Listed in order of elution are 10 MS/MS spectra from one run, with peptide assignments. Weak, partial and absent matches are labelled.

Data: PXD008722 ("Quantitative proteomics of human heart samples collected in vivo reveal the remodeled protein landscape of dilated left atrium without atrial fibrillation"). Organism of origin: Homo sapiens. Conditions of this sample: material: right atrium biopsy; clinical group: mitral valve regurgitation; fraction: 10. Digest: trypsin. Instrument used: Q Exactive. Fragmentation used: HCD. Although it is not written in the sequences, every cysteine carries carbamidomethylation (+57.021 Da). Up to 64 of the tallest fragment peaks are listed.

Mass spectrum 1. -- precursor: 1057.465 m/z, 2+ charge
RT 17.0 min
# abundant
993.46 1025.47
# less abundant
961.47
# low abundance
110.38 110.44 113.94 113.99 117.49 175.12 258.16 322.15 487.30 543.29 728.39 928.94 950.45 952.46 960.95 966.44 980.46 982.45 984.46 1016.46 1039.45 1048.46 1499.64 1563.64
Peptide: EREM(ox)VATQQEMM(diox)DAQLR
Est. probability: 0.15
Also possible: EREMVATQQEM(diox)M(ox)DAQLR (confidence 0.15); EREM(ox)VATQQEM(diox)MDAQLR (confidence 0.10); something unlisted (confidence 0.60)
The doubt is over which residue is modified.
Fragment annotation for the first candidate:
| m/z | ion |
|---|---|
| 175.12 | y1 |
| 258.16 | a2 |
| 487.30 | y4 |
| 1025.47 | p-CH4SO 2+ |
| 1048.46 | p-H2O 2+ |
| 1563.64 | b13-CH4SO |

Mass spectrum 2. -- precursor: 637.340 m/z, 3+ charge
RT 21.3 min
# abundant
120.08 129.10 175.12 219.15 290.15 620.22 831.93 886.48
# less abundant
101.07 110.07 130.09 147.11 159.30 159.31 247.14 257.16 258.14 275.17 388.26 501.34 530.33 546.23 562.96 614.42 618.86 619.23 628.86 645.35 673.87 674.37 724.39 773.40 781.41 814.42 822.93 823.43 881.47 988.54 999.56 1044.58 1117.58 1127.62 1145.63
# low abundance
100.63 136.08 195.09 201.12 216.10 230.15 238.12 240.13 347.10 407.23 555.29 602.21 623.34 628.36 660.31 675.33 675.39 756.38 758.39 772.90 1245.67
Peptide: FVTNTTKESKQDLLER via the M+1 peak
Est. probability: 0.99
Fragment annotation:
| m/z | ion |
|---|---|
| 101.07 | immonium Q |
| 120.08 | immonium F |
| 175.12 | y1 |
| 201.12 | VT internal |
| 216.10 | TN internal |
| 219.15 | a2 |
| 230.15 | TK internal |
| 240.13 | KE-H2O internal |
| 247.14 | b2 |
| 257.16 | KQ internal |
| 258.14 | KE internal |
| 530.33 | y4 |
| 623.34 | y10 2+ |
| 645.35 | y5 |
| 673.87 | y11 2+ |
| 674.37 | y11 2+ isotope |
| 724.39 | y12 2+ |
| 772.90 | y13-NH3 2+ |
| 773.40 | y13-NH3 2+ isotope |
| 781.41 | y13 2+ |
| 822.93 | y14-H2O 2+ |
| 823.43 | y14-NH3 2+ |
| 831.93 | y14 2+ |
| 881.47 | y15 2+ |
| 988.54 | y8 |
| 1117.58 | y9 |
| 1245.67 | y10 |

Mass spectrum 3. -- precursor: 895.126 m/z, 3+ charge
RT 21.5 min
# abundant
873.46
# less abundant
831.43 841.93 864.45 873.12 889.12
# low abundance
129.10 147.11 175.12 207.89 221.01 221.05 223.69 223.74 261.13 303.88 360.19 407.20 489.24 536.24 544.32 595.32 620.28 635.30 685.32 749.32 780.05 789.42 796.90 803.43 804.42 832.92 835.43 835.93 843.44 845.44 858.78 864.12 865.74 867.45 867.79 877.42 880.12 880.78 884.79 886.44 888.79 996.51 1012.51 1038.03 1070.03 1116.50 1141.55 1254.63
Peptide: M(ox)TSPSRRPIPCKLEPGGGAEAQAVR via the M+2 peak
Est. probability: 0.55
Also possible: something unlisted (confidence 0.45)
Fragment annotation:
| m/z | ion |
|---|---|
| 175.12 | y1 |
| 544.32 | y5 |
| 835.43 | b14 2+ |
| 835.93 | b14 2+ isotope |
| 873.12 | p-CH4SO 3+ |
| 873.46 | p-CH4SO 3+ isotope |
| 1012.51 | y11 |
| 1141.55 | y12 |
| 1254.63 | y13 |

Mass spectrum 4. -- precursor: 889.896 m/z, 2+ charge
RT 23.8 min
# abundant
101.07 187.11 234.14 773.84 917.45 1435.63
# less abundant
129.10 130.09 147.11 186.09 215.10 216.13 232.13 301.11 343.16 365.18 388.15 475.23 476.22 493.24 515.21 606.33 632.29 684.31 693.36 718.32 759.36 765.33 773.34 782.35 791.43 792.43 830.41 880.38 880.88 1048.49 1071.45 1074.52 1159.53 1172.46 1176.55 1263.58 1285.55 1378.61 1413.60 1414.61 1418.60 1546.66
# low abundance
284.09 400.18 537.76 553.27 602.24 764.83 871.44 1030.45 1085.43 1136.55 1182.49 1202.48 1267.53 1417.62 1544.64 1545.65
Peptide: DVQGDSQMSHSLQMSK via the M+1 peak
Est. probability: 0.99
Fragment annotation:
| m/z | ion |
|---|---|
| 101.07 | immonium Q |
| 129.10 | y1-H2O |
| 130.09 | y1-NH3 |
| 147.11 | y1 |
| 186.09 | QG internal |
| 187.11 | a2 |
| 215.10 | b2 |
| 216.13 | y2-H2O |
| 234.14 | y2 |
| 301.11 | QGD internal |
| 343.16 | b3 |
| 365.18 | y3 |
| 388.15 | QGDS internal |
| 400.18 | b4 |
| 475.23 | y4-H2O |
| 476.22 | y4-NH3 |
| 493.24 | y4 |
| 515.21 | b5 |
| 602.24 | b6 |
| 606.33 | y5 |
| 632.29 | y11 2+ |
| 693.36 | y6 |
| 718.32 | y13 2+ |
| 773.34 | y14-H2O 2+ |
| 773.84 | y14-NH3 2+ |
| 782.35 | y14 2+ |
| 830.41 | y7 |
| 880.38 | p-H2O 2+ |
| 880.88 | p-NH3 2+ |
| 917.45 | y8 |
| 1048.49 | y9 |
| 1085.43 | b10 |
| 1159.53 | y10-NH3 |
| 1172.46 | b11 |
| 1176.55 | y10 |
| 1263.58 | y11 |
| 1267.53 | b12-H2O |
| 1285.55 | b12 |
| 1378.61 | y12 |
| 1413.60 | b13 |
| 1414.61 | b13 isotope |
| 1417.62 | y13-H2O |
| 1418.60 | y13-NH3 |
| 1435.63 | y13 |
| 1544.64 | b14 |
| 1545.65 | b14 isotope |
| 1546.66 | y14-NH3 |

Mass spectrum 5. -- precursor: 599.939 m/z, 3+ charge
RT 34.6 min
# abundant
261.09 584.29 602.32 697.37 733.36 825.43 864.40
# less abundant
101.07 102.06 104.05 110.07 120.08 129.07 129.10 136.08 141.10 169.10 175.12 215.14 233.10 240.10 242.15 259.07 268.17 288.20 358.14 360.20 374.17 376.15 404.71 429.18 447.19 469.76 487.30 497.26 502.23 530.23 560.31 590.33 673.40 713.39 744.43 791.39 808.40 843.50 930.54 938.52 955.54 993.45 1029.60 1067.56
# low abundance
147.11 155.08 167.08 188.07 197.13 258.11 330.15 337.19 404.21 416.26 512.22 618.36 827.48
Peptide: EM(ox)VATQQEMMDAQLR via the M+1 peak
Est. probability: 0.99
Fragment annotation:
| m/z | ion |
|---|---|
| 101.07 | immonium Q |
| 102.06 | a1 |
| 104.05 | immonium M |
| 175.12 | y1 |
| 259.07 | b2-H2O |
| 288.20 | y2 |
| 358.14 | b3-H2O |
| 376.15 | b3 |
| 416.26 | y3 |
| 429.18 | b4-H2O |
| 447.19 | b4 |
| 487.30 | y4 |
| 530.23 | b5-H2O |
| 602.32 | y5 |
| 733.36 | y6 |
| 864.40 | y7 |
| 993.45 | y8 |

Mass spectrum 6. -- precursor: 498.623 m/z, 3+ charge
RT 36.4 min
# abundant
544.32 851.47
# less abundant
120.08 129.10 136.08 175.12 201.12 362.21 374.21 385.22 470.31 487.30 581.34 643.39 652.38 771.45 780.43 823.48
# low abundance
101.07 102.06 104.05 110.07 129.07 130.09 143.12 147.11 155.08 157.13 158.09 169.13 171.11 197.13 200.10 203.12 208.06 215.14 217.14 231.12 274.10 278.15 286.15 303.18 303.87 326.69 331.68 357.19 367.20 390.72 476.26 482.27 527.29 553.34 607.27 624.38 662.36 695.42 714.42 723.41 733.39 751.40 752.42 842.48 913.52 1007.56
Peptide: (fo)-TRPVVAAGAVGLAQR
Est. probability: 0.65
Also possible: T(fo)RPVVAAGAVGLAQR (confidence 0.05); something unlisted (confidence 0.30)
The doubt is over which residue is modified.
Fragment annotation for the first candidate:
| m/z | ion |
|---|---|
| 101.07 | immonium Q |
| 102.06 | a1 |
| 129.07 | AG internal |
| 143.12 | VA-CO internal |
| 158.09 | y1-NH3 |
| 169.13 | PV-CO internal |
| 171.11 | VA internal |
| 175.12 | y1 |
| 197.13 | PV internal |
| 200.10 | AQ internal |
| 286.15 | b2 |
| 303.18 | y2 |
| 326.69 | b6 2+ |
| 357.19 | y3-NH3 |
| 362.21 | b7 2+ |
| 374.21 | y3 |
| 390.72 | b8 2+ |
| 482.27 | b4 |
| 487.30 | y4 |
| 527.29 | y5-NH3 |
| 544.32 | y5 |
| 553.34 | a5 |
| 581.34 | b5 |
| 624.38 | a6 |
| 643.39 | y6 |
| 652.38 | b6 |
| 695.42 | a7 |
| 714.42 | y7 |
| 723.41 | b7 |
| 771.45 | y8 |
| 780.43 | b8 |
| 823.48 | a9 |
| 842.48 | y9 |
| 851.47 | b9 |
| 913.52 | y10 |
| 1007.56 | b11 |

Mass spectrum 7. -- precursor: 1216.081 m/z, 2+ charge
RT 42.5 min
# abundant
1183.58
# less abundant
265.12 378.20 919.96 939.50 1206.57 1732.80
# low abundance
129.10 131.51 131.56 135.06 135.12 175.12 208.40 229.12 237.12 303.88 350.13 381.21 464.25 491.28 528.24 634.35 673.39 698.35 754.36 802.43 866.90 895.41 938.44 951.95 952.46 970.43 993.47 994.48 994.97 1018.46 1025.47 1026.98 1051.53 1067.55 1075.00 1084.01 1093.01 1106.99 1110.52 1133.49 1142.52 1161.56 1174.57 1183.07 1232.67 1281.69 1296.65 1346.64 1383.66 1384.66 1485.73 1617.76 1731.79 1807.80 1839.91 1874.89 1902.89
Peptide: TYILTCEHDVLRDDGIM(ox)YAK via the M+2 peak
Est. probability: 0.90
Fragment annotation:
| m/z | ion |
|---|---|
| 129.10 | y1-H2O |
| 237.12 | a2 |
| 265.12 | b2 |
| 378.20 | b3 |
| 381.21 | y3 |
| 464.25 | y4-CH4SO |
| 491.28 | b4 |
| 528.24 | y4 |
| 634.35 | y6-CH4SO |
| 698.35 | y6 |
| 1018.46 | b8 |
| 1133.49 | b9 |
| 1183.07 | p-CH4SO 2+ |
| 1183.58 | p-CH4SO 2+ isotope |
| 1206.57 | p-NH3 2+ |
| 1296.65 | y11 |
| 1731.79 | b14 |
| 1732.80 | b14 isotope |

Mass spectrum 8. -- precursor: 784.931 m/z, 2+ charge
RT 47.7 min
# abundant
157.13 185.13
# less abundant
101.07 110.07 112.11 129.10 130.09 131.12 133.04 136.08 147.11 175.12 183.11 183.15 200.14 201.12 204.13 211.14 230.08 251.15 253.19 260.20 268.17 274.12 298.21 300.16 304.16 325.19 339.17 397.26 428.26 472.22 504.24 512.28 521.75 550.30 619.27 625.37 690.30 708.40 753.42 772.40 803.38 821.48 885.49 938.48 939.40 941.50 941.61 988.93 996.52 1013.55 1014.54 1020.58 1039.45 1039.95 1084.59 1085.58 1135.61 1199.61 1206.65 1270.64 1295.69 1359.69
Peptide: ALLADAQLM(ox)LDHLK via the M+1 peak
Est. probability: 0.99
Fragment annotation:
| m/z | ion |
|---|---|
| 101.07 | immonium Q |
| 110.07 | immonium H |
| 129.10 | y1-H2O |
| 130.09 | y1-NH3 |
| 147.11 | y1 |
| 157.13 | a2 |
| 185.13 | b2 |
| 260.20 | y2 |
| 298.21 | b3 |
| 300.16 | LAD internal |
| 397.26 | y3 |
| 512.28 | y4 |
| 625.37 | y5 |
| 708.40 | y6-CH4SO |
| 772.40 | y6 |
| 821.48 | y7-CH4SO |
| 885.49 | y7 |
| 996.52 | y8-NH3 |
| 1013.55 | y8 |
| 1020.58 | y9-CH4SO |
| 1135.61 | y10-CH4SO |
| 1199.61 | y10 |
| 1206.65 | y11-CH4SO |
| 1270.64 | y11 |

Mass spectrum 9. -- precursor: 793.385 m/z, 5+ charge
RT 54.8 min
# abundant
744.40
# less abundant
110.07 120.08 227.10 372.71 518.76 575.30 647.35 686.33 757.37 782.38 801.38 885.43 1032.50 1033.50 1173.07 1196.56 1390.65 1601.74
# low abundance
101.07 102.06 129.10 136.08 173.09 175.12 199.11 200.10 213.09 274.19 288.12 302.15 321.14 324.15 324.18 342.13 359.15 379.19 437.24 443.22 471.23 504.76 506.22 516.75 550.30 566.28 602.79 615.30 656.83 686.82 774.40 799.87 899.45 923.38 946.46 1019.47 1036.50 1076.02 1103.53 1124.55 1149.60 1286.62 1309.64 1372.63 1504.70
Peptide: KEIEDAAQFATADPEPPLEELGYHIYSSDPPFEVR via the M+2 peak
Est. probability: 0.99
Fragment annotation:
| m/z | ion |
|---|---|
| 101.07 | immonium Q |
| 102.06 | immonium E |
| 110.07 | immonium H |
| 120.08 | immonium F |
| 136.08 | immonium Y |
| 173.09 | AT internal |
| 175.12 | y1 |
| 199.11 | PE-CO internal |
| 200.10 | AQ internal |
| 213.09 | DP internal |
| 227.10 | PE internal |
| 274.19 | y2 |
| 288.12 | TAD internal |
| 324.15 | PEP internal |
| 324.18 | y5 2+ |
| 342.13 | DPE internal |
| 359.15 | ATAD internal |
| 372.71 | y6 2+ |
| 379.19 | b7 2+ |
| 437.24 | EPPL internal |
| 443.22 | b8 2+ |
| 471.23 | LGYH internal |
| 516.75 | b9 2+ |
| 550.30 | y4 |
| 566.28 | PPLEE internal |
| 602.79 | b11 2+ |
| 615.30 | b5 |
| 647.35 | y5 |
| 686.33 | b6 |
| 686.82 | b13-H2O 2+ |
| 744.40 | y6 |
| 757.37 | b7 |
| 782.38 | y20 3+ |
| 799.87 | b15-H2O 2+ |
| 885.43 | b8 |
| 946.46 | y8 |
| 1019.47 | y17 2+ |
| 1032.50 | b9 |
| 1033.50 | y9 |
| 1076.02 | y18 2+ |
| 1103.53 | b10 |
| 1124.55 | y19 2+ |
| 1173.07 | y20 2+ |
| 1196.56 | y10 |
| 1309.64 | y11 |
| 1372.63 | b13-H2O |
| 1390.65 | b13 |

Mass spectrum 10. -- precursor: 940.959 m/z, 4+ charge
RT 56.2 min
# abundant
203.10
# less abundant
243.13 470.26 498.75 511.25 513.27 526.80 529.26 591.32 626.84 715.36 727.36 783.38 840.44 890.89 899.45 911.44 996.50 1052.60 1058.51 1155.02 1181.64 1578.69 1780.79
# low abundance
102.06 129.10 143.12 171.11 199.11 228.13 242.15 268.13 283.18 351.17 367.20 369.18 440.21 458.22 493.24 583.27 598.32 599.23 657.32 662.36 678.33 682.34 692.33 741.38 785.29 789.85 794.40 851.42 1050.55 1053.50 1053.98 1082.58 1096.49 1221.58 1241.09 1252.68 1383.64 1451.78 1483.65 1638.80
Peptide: VAGEGALELVLEAAGAPTSTAAPEAGEDEGPPSPGKTEPS via the M+1 peak
Est. probability: 0.90
Fragment annotation:
| m/z | ion |
|---|---|
| 102.06 | immonium E |
| 143.12 | a2 |
| 171.11 | b2 |
| 199.11 | PT internal |
| 203.10 | y2 |
| 228.13 | b3 |
| 242.15 | GAL internal |
| 243.13 | LE internal |
| 283.18 | PGK internal |
| 369.18 | AAPE internal |
| 458.22 | PTSTA internal |
| 498.75 | y10 2+ |
| 513.27 | PGKTE internal |
| 529.26 | PTSTAA internal |
| 583.27 | y12-NH3 2+ |
| 598.32 | b7 |
| 599.23 | PEAGED internal |
| 715.36 | y7 |
| 727.36 | b8 |
| 840.44 | b9 |
| 890.89 | y18 2+ |
| 899.45 | y9 |
| 996.50 | y10 |
| 1052.60 | b11 |
| 1155.02 | y24 2+ |
| 1181.64 | b12 |
| 1252.68 | b13 |
| 1451.78 | b16 |
| 1483.65 | y15 |
| 1780.79 | y18 |